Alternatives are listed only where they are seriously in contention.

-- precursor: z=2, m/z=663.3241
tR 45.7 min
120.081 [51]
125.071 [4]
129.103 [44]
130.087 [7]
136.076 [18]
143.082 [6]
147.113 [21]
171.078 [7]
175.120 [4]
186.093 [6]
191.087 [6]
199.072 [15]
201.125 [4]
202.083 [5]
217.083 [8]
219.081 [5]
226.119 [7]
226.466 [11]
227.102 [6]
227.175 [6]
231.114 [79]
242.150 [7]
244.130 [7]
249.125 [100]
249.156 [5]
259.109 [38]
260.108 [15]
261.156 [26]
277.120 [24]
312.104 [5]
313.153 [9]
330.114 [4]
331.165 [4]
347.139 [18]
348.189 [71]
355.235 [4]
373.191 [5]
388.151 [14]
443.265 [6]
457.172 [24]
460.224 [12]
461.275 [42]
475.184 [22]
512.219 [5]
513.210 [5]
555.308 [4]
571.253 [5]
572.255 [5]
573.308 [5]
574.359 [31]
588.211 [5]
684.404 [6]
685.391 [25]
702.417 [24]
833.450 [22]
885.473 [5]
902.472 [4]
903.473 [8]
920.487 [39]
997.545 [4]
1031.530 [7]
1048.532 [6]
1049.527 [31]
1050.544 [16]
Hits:
#1 EFESMQLLSNK 0.99
Order not fixed by the main ion series: E1-F2
Fragment matches:
- 120.081: imm. F
- 129.103: y1-H2O
- 130.087: y1-NH3
- 147.113: y1
- 191.087: int(SM-CO)
- 199.072: int(ES-H2O)
- 201.125: int(LS)
- 202.083: int(SN)
- 217.083: int(ES)
- 219.081: int(SM)
- 227.175: int(LL)
- 242.150: int(QL)
- 244.130: y2-NH3
- 249.125: a2
- 259.109: b2-H2O
- 260.108: int(MQ)
- 261.156: y2
- 277.120: b2
- 331.165: y3-NH3
- 347.139: int(SMQ)
- 348.189: y3
- 355.235: int(QLL)
- 373.191: int(MQL)
- 388.151: b3-H2O
- 443.265: y4-H2O
- 460.224: int(SMQL)
- 461.275: y4
- 475.184: b4-H2O
- 574.359: y5
- 684.404: y6-H2O
- 685.391: y6-NH3
- 702.417: y6
- 833.450: y7
- 902.472: y8-H2O
- 903.473: y8-NH3
- 920.487: y8
- 1031.530: y9-H2O
- 1049.527: y9

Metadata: Digestion protease: trypsin. Fragmented by HCD.